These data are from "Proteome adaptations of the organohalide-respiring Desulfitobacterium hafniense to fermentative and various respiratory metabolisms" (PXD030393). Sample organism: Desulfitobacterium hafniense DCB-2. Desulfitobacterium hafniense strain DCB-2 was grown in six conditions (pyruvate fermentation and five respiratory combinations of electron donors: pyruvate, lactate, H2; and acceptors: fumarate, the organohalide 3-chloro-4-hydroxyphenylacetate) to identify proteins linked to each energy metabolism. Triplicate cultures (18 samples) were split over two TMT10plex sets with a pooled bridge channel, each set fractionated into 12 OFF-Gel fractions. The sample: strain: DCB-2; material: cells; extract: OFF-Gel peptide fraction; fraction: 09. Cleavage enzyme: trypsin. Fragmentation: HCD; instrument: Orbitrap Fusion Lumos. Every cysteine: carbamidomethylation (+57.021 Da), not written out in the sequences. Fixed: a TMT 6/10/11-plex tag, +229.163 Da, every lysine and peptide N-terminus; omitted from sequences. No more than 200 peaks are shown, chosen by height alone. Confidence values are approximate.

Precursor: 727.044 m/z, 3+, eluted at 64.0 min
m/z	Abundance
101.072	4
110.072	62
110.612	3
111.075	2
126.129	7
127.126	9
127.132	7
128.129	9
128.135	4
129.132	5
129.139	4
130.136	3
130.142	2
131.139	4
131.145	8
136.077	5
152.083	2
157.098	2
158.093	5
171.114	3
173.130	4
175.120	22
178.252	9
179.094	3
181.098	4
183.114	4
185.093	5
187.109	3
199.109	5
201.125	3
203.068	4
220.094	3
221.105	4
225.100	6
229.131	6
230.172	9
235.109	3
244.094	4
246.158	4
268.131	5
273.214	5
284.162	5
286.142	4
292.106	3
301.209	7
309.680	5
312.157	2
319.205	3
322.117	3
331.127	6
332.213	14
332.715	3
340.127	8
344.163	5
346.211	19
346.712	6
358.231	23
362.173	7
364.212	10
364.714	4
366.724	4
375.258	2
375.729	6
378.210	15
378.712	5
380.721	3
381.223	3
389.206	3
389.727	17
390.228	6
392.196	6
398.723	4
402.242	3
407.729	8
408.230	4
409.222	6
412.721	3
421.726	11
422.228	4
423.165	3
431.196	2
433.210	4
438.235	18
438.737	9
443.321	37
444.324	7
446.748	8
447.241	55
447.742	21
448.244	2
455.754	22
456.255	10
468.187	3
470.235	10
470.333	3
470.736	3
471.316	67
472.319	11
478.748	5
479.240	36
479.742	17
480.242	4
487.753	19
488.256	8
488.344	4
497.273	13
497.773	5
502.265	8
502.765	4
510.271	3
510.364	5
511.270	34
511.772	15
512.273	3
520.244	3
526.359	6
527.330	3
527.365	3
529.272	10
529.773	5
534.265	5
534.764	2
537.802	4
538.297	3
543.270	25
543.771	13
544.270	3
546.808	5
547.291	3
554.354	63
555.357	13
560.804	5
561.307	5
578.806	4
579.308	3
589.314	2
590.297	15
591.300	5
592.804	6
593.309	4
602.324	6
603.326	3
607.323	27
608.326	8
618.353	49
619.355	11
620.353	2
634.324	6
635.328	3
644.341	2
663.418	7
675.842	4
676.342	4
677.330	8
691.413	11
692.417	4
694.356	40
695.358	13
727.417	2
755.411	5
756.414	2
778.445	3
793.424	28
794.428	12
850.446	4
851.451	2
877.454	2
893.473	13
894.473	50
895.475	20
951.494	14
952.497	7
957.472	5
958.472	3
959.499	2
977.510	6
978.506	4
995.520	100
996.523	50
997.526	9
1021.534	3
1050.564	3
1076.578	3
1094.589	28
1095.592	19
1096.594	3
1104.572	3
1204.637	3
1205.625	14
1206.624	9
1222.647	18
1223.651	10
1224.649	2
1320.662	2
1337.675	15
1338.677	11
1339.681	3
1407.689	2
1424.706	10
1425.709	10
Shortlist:
1. AGIM[+15.9949]HSDQVTTVSPTYAR, probability 99%
Formula: C90[13C]4H152N25[15N]O31S | Monoisotopic mass: 2178.0942 Da | Intensity explained: 72% | Bond coverage: 17 of 17 | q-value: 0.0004 | Protein: Glycogen synthase (glgA, B8G1G3)
Annotated peaks: 101.072 = immonium Q, 110.072 = immonium H, 111.075 = immonium H M+1, 126.129 = reporter, 127.126 = reporter, 127.132 = reporter, 128.129 = reporter, 128.135 = reporter, 129.132 = reporter, 129.139 = reporter, 130.136 = reporter, 130.142 = reporter, 131.139 = reporter, 131.145 = reporter, 136.077 = immonium Y, 157.098 = SP-CO internal, 158.093 = y(1)-NH3, 171.114 = GI internal, 173.130 = VT-CO internal, 175.120 = y(1), 181.098 = PT-H2O internal, 183.114 = VT-H2O internal, 185.093 = SP internal, 187.109 = VS internal, 199.109 = PT internal, 201.125 = VT internal, 203.068 = SD internal, 225.100 = HS internal, 229.131 = y(2)-NH3, 230.172 = whole tag, 235.109 = YA internal, 244.094 = DQ internal, 246.158 = y(2), 268.131 = SPT-H2O internal, 273.214 = a(1), 284.162 = VSP internal, 286.142 = SPT internal, 301.209 = b(1), 322.117 = HSD-H2O internal, 331.127 = SDQ internal, 340.127 = HSD internal, 344.163 = PTY-H2O internal, 358.231 = b(2), 362.173 = PTY internal, 378.210 = b(5)^2, 378.712 = b(5)^2 M+1, 389.206 = TTVS internal, 392.196 = y(3)-NH3, 409.222 = y(3), 412.721 = b(6)-H2O^2, 421.726 = b(6)^2, 422.228 = b(6)^2 M+1, 433.210 = PTYA internal, 443.321 = a(3), 444.324 = a(3) M+1, 468.187 = HSDQ internal, 470.235 = b(7)-H2O^2, 470.736 = b(7)-H2O^2 M+1, 471.316 = b(3), 472.319 = b(3) M+1, 479.240 = b(7)^2, 479.742 = b(7)^2 M+1, 480.242 = b(7)^2 M+2, 510.271 = y(4), 534.265 = b(8)-H2O^2, 534.764 = b(8)-H2O^2 M+1, 543.270 = b(8)^2, 543.771 = b(8)^2 M+1, 544.270 = b(8)^2 M+2, 554.354 = b(4)-CH4SO, 555.357 = b(4)-CH4SO M+1, 589.314 = y(5)-H2O, 590.297 = y(5)-NH3, 591.300 = y(5)-NH3 M+1, 592.804 = b(9)^2, 593.309 = b(9)^2 M+1, 607.323 = y(5), 608.326 = y(5) M+1, 618.353 = b(4), 619.355 = b(4) M+1, 620.353 = b(4) M+2, 634.324 = b(10)-H2O^2, 676.342 = y(6)-H2O, 677.330 = y(6)-NH3, 691.413 = b(5)-CH4SO, 692.417 = b(5)-CH4SO M+1, 694.356 = y(6), 695.358 = y(6) M+1, 727.417 = a(5), 755.411 = b(5), 756.414 = b(5) M+1, 778.445 = b(6)-CH4SO, 793.424 = y(7), 794.428 = y(7) M+1, 877.454 = y(8)-NH3, 893.473 = b(7)-CH4SO, 894.473 = y(8), 895.475 = y(8) M+1, 957.472 = b(7), 958.472 = b(7) M+1, 977.510 = y(9)-H2O, 978.506 = y(9)-H2O M+1, 995.520 = y(9), 996.523 = y(9) M+1, 997.526 = y(9) M+2, 1021.534 = b(8)-CH4SO, 1076.578 = y(10)-H2O, 1094.589 = y(10), 1095.592 = y(10) M+1, 1096.594 = y(10) M+2, 1204.637 = y(11)-H2O, 1205.625 = y(11)-NH3, 1206.624 = y(11)-NH3 M+1, 1222.647 = y(11), 1223.651 = y(11) M+1, 1224.649 = y(11) M+2, 1320.662 = y(12)-NH3, 1337.675 = y(12), 1338.677 = y(12) M+1, 1339.681 = y(12) M+2, 1407.689 = y(13)-NH3, 1424.706 = y(13), 1425.709 = y(13) M+1